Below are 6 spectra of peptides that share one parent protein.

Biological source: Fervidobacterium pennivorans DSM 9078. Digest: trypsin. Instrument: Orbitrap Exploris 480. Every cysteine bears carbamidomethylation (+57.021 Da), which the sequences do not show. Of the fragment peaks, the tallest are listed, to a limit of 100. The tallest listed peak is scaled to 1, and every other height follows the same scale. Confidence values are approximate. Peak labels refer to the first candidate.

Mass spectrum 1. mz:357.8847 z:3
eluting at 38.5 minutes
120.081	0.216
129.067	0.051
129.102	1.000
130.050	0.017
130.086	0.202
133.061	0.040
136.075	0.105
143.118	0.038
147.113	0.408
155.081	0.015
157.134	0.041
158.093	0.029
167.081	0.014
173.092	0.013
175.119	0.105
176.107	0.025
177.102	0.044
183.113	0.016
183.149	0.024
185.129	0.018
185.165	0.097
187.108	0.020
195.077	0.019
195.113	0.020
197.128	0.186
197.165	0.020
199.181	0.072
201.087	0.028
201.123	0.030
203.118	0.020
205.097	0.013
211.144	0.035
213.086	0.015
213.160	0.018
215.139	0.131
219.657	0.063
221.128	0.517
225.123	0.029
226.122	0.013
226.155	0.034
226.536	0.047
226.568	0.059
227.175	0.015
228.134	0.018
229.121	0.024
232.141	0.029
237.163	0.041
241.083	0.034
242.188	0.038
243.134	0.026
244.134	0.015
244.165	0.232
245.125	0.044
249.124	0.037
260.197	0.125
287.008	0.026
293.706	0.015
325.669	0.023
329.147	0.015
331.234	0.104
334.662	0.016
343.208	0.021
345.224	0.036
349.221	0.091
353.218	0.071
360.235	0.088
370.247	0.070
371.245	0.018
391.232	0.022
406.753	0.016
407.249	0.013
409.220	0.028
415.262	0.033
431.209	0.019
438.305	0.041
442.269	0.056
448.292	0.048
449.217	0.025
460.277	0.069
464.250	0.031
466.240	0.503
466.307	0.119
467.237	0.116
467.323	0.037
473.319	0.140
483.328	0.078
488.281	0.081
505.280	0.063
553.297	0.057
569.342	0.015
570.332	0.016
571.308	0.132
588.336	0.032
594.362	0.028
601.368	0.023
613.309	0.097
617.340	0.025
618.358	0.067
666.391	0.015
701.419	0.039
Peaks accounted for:
* 129.102 = y1-H2O
* 130.086 = y1-NH3
* 147.113 = y1
* 215.139 = a2
* 225.123 = b2-H2O
* 242.188 = y2-H2O
* 243.134 = b2
* 260.197 = y2
* 329.147 = internal QEA
* 331.234 = y3
* 353.218 = b3-H2O
* 370.247 = internal KIQ
* 415.262 = y7++
* 442.269 = y4-H2O
* 460.277 = y4
* 466.307 = b4-H2O
* 483.328 = internal LKIQ
* 571.308 = y5-NH3
* 588.336 = y5
* 594.362 = b5-H2O
* 701.419 = y6
Putative IDs:
#1 ELKIQEALK 0.99

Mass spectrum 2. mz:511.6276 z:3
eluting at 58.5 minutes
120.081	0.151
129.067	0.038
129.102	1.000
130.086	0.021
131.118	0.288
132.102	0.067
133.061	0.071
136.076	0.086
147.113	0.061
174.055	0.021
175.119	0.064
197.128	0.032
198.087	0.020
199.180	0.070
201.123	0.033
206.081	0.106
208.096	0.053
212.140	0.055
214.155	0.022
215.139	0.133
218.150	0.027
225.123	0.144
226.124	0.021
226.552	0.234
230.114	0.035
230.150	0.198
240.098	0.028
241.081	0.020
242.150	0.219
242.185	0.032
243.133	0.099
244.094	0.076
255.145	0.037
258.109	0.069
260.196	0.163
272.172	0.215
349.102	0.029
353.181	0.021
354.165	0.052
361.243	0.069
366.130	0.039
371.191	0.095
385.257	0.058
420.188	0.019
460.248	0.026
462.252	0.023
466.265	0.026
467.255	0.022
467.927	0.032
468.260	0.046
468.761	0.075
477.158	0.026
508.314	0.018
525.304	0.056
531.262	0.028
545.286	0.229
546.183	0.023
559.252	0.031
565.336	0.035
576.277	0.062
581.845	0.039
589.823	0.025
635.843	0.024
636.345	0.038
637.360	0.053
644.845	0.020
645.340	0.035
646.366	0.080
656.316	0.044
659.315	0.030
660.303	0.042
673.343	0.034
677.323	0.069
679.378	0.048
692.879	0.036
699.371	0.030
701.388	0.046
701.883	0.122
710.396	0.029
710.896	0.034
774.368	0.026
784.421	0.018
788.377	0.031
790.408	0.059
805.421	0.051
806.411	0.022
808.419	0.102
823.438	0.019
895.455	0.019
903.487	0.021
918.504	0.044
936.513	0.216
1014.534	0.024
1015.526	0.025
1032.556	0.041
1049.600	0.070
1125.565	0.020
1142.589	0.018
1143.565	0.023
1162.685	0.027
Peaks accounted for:
* 120.081 = F immonium
* 132.102 = y1
* 214.155 = a2
* 225.123 = b2-NH3
* 242.150 = b2
* 242.185 = y2-H2O
* 260.196 = y2
* 353.181 = b3-H2O
* 354.165 = b3-NH3
* 361.243 = y3
* 371.191 = b3
* 420.188 = internal NGFT
* 460.248 = y8-NH3++
* 466.265 = b4-H2O
* 467.255 = b4-NH3
* 468.761 = y8++
* 508.314 = y4
* 525.304 = y9++
* 565.336 = y5
* 581.845 = y10++
* 637.360 = y11-H2O++
* 646.366 = y11++
* 679.378 = y6
* 692.879 = b12-NH3++
* 701.388 = b12++
* 701.883 = y12-NH3++
* 710.396 = y12++
* 710.896 = y12++ iso1
* 790.408 = y7-H2O
* 808.419 = y7
* 918.504 = y8-H2O
* 936.513 = y8
* 1049.600 = y9
* 1162.685 = y10
Putative IDs:
#1 IQELIKENGFTKI 0.99

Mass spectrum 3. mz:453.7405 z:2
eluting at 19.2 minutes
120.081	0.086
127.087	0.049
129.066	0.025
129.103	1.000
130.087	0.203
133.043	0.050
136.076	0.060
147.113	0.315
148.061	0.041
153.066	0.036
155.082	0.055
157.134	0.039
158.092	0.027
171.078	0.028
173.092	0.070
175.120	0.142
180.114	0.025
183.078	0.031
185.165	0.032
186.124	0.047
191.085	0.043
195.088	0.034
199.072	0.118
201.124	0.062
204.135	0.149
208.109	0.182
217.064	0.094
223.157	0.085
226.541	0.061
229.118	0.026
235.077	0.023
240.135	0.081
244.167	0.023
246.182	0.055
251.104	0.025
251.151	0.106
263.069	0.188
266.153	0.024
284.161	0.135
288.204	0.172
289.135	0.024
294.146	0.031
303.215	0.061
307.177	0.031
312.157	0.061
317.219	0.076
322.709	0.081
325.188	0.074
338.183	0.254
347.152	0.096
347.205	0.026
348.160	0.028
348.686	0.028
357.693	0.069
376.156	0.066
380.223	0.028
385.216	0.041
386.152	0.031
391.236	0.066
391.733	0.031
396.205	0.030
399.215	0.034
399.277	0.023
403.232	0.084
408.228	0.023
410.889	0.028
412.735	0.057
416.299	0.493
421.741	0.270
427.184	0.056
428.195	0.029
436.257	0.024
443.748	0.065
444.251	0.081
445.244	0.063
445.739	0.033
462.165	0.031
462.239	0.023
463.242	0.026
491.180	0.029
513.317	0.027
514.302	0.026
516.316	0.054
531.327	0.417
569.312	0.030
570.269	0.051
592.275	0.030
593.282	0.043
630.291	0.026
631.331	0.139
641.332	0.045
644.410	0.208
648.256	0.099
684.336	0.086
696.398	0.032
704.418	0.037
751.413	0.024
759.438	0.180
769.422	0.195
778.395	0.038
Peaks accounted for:
* 129.103 = y1-H2O
* 130.087 = y1-NH3
* 147.113 = y1
* 199.072 = b2-CH4SO
* 235.077 = a2
* 263.069 = b2
* 303.215 = y2
* 312.157 = b3-CH4SO
* 322.709 = y5++
* 348.160 = a3
* 376.156 = b3
* 380.223 = y6++
* 399.277 = y3-NH3
* 416.299 = y3
* 421.741 = p-CH4SO++
* 427.184 = b4-CH4SO
* 491.180 = b4
* 513.317 = y4-H2O
* 514.302 = y4-NH3
* 531.327 = y4
* 644.410 = y5
* 759.438 = y6
Putative IDs:
#1 M[Oxidation]DIDIRK 0.99

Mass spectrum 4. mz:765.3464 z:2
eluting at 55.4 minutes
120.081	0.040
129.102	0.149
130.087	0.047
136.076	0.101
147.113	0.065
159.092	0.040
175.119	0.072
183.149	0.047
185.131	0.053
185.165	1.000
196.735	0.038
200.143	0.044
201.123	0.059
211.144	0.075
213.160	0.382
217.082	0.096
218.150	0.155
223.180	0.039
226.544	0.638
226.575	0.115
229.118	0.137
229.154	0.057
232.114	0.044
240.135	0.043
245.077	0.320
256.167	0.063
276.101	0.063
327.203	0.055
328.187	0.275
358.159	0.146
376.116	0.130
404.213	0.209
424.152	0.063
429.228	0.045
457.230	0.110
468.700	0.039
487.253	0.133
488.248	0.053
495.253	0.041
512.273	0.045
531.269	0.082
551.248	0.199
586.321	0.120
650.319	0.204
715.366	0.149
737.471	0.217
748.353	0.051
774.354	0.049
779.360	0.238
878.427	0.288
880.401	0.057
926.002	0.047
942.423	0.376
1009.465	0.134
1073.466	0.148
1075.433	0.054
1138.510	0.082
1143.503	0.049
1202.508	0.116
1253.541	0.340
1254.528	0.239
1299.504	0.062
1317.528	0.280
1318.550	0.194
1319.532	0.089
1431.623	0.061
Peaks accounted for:
* 129.102 = y1-H2O
* 130.087 = y1-NH3
* 136.076 = Y immonium
* 147.113 = y1
* 185.165 = a2
* 201.123 = y2-NH3
* 213.160 = b2
* 217.082 = internal DE-CO
* 218.150 = y2
* 229.118 = internal LD
* 245.077 = internal DE
* 328.187 = b3
* 358.159 = internal LDE
* 376.116 = internal DEM
* 404.213 = y4
* 424.152 = internal EMY
* 457.230 = b4
* 487.253 = y5-CH4SO
* 551.248 = y5
* 586.321 = y6-CH4SO
* 650.319 = y6
* 715.366 = y7-CH4SO
* 779.360 = y7
* 878.427 = y8-CH4SO
* 942.423 = y8
* 1009.465 = y9-CH4SO
* 1073.466 = y9
* 1138.510 = y10-CH4SO
* 1202.508 = y10
* 1253.541 = y11-CH4SO
* 1317.528 = y11
Putative IDs:
#1 VLDEMYEVM[Oxidation]GEAK 0.99

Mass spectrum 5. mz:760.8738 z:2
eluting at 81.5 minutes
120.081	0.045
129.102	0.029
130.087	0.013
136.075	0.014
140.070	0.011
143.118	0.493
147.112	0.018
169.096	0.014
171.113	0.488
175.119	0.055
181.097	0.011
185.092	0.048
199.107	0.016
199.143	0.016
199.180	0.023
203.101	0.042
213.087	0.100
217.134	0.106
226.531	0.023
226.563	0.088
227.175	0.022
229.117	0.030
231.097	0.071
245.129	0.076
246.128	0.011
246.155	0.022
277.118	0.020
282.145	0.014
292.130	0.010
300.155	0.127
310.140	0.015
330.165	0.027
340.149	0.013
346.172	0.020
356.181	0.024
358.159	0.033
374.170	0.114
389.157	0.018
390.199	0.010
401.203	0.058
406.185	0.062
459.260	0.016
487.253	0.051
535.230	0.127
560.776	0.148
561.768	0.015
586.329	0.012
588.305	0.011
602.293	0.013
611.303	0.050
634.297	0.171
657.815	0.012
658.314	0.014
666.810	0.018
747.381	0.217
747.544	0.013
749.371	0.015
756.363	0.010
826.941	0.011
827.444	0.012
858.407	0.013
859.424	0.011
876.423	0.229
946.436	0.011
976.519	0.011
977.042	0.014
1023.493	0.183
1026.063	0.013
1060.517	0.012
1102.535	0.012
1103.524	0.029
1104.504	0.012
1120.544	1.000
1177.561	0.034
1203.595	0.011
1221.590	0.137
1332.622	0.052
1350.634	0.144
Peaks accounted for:
* 120.081 = F immonium
* 143.118 = a2
* 171.113 = b2
* 175.119 = y1
* 181.097 = internal TP-H2O
* 199.107 = internal TP
* 203.101 = internal ET-CO
* 213.087 = internal ET-H2O
* 217.134 = internal PF-CO
* 229.117 = internal VE
* 231.097 = internal ET
* 245.129 = internal PF
* 246.155 = y2
* 277.118 = internal FE
* 282.145 = b3-H2O
* 300.155 = b3
* 330.165 = internal VET
* 374.170 = internal PFE
* 389.157 = y3-NH3
* 390.199 = internal FEL
* 401.203 = b4
* 406.185 = y3
* 487.253 = internal PFEL
* 535.230 = y4
* 560.776 = y9++
* 602.293 = y10-H2O++
* 611.303 = y10++
* 634.297 = y5
* 666.810 = y11-H2O++
* 747.381 = y6
* 858.407 = y7-H2O
* 876.423 = y7
* 1023.493 = y8
* 1102.535 = y9-H2O
* 1103.524 = y9-NH3
* 1120.544 = y9
* 1221.590 = y10
* 1332.622 = y11-H2O
* 1350.634 = y11
Putative IDs:
#1 AVETPFELVECAR 0.99

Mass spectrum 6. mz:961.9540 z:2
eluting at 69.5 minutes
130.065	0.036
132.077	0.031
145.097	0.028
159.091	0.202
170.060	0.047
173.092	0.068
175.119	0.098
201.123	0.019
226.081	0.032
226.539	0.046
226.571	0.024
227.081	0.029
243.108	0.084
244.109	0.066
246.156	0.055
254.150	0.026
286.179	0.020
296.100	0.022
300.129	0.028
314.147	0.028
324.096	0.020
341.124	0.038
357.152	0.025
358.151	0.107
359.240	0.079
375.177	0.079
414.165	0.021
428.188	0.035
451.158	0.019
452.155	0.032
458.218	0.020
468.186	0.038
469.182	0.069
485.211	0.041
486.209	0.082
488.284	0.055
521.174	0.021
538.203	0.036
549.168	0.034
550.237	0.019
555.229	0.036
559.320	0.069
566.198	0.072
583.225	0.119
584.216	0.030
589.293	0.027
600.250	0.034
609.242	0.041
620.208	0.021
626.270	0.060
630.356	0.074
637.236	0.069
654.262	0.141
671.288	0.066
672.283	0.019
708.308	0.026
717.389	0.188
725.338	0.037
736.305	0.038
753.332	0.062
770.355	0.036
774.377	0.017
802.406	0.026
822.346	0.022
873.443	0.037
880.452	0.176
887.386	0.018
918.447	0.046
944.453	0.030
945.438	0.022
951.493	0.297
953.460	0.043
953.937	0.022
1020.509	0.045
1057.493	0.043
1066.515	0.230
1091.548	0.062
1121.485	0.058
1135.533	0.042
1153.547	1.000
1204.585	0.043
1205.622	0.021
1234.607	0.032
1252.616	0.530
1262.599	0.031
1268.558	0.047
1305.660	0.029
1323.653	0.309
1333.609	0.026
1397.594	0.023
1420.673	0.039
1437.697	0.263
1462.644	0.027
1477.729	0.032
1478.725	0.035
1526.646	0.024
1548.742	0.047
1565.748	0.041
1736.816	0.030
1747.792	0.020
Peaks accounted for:
* 159.091 = W immonium
* 175.119 = y1
* 243.108 = internal NQ
* 244.109 = b2
* 246.156 = y2
* 300.129 = internal GNQ
* 314.147 = internal QNA
* 341.124 = b3-NH3
* 357.152 = internal NQN
* 358.151 = b3
* 359.240 = y3
* 428.188 = internal NQNA
* 469.182 = b4-NH3
* 486.209 = b4
* 488.284 = y4
* 559.320 = y5
* 583.225 = b5-NH3
* 600.250 = b5
* 630.356 = y6
* 654.262 = b6-NH3
* 671.288 = b6
* 717.389 = y7
* 753.332 = b7-NH3
* 770.355 = b7
* 774.377 = y15-H2O++
* 880.452 = y8
* 951.493 = y9
* 1066.515 = y10
* 1135.533 = y11-H2O
* 1153.547 = y11
* 1234.607 = y12-H2O
* 1252.616 = y12
* 1323.653 = y13
* 1420.673 = y14-NH3
* 1437.697 = y14
* 1565.748 = y15
* 1736.816 = y17
Putative IDs:
#1 WGNQNAVSDAYSAAELAR 0.99

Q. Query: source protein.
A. Methenyl tetrahydrofolate cyclohydrolase (Ferpe_1443, H9UDC1).

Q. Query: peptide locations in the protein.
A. MDIDIRK (1-7), ELKIQEALK (103-111), AVETPFELVECAR (113-125), WGNQNAVSDAYSAAELAR (137-154), VLDEMYEVMGEAK (180-192), IQELIKENGFTKI (198-210).

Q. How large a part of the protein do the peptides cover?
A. 73 of 210 residues; coverage 35%.